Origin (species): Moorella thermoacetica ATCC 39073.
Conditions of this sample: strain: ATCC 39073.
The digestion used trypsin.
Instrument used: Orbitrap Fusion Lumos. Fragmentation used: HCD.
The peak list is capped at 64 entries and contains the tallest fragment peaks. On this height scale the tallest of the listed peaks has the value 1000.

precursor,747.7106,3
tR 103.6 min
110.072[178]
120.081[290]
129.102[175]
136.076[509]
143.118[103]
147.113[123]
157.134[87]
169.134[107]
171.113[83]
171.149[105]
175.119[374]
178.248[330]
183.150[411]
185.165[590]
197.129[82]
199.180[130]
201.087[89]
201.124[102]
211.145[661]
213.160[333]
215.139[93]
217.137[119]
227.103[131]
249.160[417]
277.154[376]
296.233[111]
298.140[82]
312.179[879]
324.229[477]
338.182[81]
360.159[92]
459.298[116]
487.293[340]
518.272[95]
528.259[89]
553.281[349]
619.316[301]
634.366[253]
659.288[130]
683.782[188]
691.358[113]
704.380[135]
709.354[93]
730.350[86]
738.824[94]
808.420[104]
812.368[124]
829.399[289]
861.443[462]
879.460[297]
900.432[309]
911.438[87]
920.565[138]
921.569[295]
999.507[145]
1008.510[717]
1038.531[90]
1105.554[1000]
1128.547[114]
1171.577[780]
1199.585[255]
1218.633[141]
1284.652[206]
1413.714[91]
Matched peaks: y1 +R = 175.119 | y2 +H = 312.179 | y4 +TD = 528.259 | y5 +M = 659.288 | y7 +GL = 829.399 | y8 +A = 900.432 | y9 +V = 999.507 | y10 +E = 1128.547 | y11 +A = 1199.585 | y13 +TI = 1413.714 | b2 +VI = 213.160 | y7-NH3 = 812.368 | b9-H2O = 911.438 | a2 = 185.165 | immonium H = 110.072
Peptide candidates: {"VITANEEATIAEVAGLMTDHR": "almost certain"}
Calculated monoisotopic mass: 2240.1107 Da
Matched intensity: 25%
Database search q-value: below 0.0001
Order taken from the database: V1-I2, T3-A8, T9-I10, G15-L16, T18-D19
Likely interfering peptide: YLLPEAVEEYIR/2 at m/z 747.90, with b2 = 277.154 | b4 = 487.293 | y5 = 709.354 | y6 = 808.420 | y7 = 879.460 | y9 = 1105.554 | y10 = 1218.633